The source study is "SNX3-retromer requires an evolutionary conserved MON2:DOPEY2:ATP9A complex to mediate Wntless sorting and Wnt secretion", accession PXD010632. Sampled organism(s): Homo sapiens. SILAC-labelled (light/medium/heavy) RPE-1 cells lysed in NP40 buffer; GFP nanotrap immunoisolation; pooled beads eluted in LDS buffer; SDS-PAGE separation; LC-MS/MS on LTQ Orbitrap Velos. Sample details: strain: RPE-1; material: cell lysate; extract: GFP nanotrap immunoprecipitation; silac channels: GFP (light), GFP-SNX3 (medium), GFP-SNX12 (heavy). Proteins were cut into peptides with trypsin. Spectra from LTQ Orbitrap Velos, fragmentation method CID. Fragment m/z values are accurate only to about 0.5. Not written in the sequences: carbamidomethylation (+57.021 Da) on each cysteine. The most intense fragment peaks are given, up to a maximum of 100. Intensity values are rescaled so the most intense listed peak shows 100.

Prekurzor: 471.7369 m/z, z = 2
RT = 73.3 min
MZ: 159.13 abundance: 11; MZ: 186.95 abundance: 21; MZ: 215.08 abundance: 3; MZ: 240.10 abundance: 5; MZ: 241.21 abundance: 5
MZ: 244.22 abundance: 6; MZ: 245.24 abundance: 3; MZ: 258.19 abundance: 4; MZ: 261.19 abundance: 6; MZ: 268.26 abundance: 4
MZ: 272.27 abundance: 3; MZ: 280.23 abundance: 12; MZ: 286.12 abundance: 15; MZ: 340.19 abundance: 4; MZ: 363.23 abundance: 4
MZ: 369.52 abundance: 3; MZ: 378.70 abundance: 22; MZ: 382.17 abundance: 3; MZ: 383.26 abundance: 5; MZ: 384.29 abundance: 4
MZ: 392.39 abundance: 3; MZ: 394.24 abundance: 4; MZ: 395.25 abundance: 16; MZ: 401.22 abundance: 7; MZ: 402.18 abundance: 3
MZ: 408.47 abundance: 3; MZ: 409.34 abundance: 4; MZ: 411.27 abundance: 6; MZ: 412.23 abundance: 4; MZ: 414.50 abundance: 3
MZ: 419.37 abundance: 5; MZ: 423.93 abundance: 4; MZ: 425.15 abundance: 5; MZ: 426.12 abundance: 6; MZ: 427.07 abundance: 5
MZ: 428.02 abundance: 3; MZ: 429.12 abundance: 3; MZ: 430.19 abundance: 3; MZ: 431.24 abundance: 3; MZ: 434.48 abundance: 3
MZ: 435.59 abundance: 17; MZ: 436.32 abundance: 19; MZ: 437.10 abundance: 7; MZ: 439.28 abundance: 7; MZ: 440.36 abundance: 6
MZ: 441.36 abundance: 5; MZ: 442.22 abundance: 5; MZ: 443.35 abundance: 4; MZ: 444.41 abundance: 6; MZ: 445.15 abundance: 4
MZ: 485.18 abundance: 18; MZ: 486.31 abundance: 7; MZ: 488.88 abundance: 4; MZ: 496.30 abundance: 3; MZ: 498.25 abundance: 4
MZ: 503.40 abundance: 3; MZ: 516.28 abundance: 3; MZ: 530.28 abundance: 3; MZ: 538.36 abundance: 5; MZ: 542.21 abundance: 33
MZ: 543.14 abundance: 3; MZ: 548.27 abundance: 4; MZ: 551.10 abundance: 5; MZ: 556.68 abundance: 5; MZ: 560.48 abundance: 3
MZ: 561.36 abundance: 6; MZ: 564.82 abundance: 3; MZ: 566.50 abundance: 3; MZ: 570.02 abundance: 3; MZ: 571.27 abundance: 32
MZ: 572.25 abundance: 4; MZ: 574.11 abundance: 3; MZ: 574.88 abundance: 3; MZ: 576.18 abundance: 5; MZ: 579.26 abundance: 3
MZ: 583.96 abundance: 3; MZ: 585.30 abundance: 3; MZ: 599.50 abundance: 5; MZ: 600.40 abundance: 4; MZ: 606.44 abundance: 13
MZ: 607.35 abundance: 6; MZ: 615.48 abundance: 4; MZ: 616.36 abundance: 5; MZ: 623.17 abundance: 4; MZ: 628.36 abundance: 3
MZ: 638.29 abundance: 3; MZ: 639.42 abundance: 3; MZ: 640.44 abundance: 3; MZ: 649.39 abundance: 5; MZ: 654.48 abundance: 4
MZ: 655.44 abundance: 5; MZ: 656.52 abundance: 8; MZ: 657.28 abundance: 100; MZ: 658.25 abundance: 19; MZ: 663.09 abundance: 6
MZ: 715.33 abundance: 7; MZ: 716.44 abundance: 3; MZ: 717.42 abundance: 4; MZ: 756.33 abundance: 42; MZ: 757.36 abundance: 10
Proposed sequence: DAVDFDVR[+6.0201] (confidence 99%)
PTMs: a heavy SILAC label on R8; Chemical formula: C34[13C]6H61N11O15; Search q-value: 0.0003; Organism: Homo sapiens; Precursor neutral mass: 941.459 Da
Labelled peaks: y(2) = 280.23; y(3) = 395.25; y(4) = 542.21; y(5) = 657.28; y(6) = 756.33; y(6)++ = 378.70; b(2) = 186.95; b(3) = 286.12; b(4) = 401.22; b(5) = 548.27; a(2) = 159.13; y(4) M+1 = 543.14; y(5) M+1 = 658.25; y(6) M+1 = 757.36